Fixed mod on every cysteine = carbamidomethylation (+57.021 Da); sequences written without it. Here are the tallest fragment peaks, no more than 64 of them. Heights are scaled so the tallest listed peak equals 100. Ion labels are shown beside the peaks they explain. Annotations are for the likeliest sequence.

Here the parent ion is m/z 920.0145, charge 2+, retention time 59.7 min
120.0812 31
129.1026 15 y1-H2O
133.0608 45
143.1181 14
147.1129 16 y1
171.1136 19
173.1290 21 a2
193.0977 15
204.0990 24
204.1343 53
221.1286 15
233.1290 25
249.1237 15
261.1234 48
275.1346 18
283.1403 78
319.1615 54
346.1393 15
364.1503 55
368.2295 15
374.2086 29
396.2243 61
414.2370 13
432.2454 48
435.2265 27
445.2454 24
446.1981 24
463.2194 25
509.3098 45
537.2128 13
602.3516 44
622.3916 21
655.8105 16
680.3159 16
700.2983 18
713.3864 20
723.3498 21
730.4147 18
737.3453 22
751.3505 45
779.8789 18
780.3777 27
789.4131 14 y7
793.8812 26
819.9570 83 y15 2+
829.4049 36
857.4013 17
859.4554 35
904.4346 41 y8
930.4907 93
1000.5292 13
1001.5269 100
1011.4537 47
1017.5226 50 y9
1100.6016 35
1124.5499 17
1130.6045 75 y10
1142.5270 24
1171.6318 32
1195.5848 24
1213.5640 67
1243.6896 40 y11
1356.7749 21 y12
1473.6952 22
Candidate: SIPGQLIIIDEAQNLSK (99%)
PTMs: none | Formula: C81H139N21O27 | Precursor mass error: -0.3 ppm | Matched intensity: 18% | Cleavages seen: 8 of 16 | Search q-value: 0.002 | Protein match: PhoH family protein (KB449_16495, A0ABT6TIB2) | Position in protein: 357-373 | Neutral mass: 1838.014 Da | Order not fixed by the main ion series: S1-I2, P3-Q5, E11-S16

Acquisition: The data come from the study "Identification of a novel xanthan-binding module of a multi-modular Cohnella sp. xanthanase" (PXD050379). Species: Cohnella sp. Sample conditions: strain: 56 VKM B-36720; genome: JAZDQE000000000; material: culture supernatant (secretome); extract: in-gel tryptic digest. The protein sample was treated with trypsin for digestion. MS instrument: Q Exactive HF | fragmentation: HCD.